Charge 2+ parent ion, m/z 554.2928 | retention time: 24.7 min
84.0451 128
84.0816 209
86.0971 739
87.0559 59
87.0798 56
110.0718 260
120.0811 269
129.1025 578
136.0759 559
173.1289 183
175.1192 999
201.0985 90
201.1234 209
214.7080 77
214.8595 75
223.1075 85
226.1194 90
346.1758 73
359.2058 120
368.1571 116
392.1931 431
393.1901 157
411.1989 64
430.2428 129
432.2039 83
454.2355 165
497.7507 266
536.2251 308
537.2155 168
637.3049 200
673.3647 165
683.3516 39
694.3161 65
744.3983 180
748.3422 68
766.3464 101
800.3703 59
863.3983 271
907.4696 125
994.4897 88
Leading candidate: ISYADKAPSR 99%
Elemental formula: C48H78N14O16
Calculated monoisotopic mass: 1106.5720 Da
Intensity explained: 52%
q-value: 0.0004
Protein: Structural maintenance of chromosomes protein 5 (Smc5, Q8CG46)
Observed mass: 1106.571 Da
Labelled peaks: 84.0816 (imm K-NH3), 86.0971 (imm L/I), 136.0759 (imm Y), 173.1289 (a2), 175.1192 (y1), 201.1234 (b2), 346.1758 (b3-H2O), 359.2058 (y3), 430.2428 (y4), 454.2355 (y8 2+), 497.7507 (y9 2+), 673.3647 (y6), 744.3983 (y7), 907.4696 (y8), 994.4897 (y9)

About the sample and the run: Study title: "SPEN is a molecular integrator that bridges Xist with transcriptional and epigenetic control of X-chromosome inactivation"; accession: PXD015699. The sample comes from Mus musculus. Protease: trypsin. MS2 spectra: HCD, acquired on Q Exactive HF-X.